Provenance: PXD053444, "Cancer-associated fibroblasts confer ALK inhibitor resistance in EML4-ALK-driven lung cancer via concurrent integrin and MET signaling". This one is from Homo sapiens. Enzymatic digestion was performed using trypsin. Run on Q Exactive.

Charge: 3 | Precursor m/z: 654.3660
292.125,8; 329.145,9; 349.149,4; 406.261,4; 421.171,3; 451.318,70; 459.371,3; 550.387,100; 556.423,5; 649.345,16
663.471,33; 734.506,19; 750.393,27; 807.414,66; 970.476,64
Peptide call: (tmtpro)-TNETGYQEAIVK(tmtpro), confident
Modified residues: a TMTpro tag on the N-terminus and a TMTpro tag on K12; Calculated monoisotopic mass: 1960.0763 Da; Precursor mass error: -0.0 ppm; Bond coverage: 9 of 11; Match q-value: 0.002; Organism: Homo sapiens; Order not fixed by the main ion series: N2-E3, Q7-E8
What each peak is:
- y(1), 451.32
- y(2), 550.39
- y(3), 663.47
- y(4), 734.51
- b(1), 406.26
- b(3), 649.35
- b(4), 750.39
- b(5), 807.41
- b(6), 970.48
- int QEA, 329.15
- int GYQ, 349.15
- int YQE, 421.17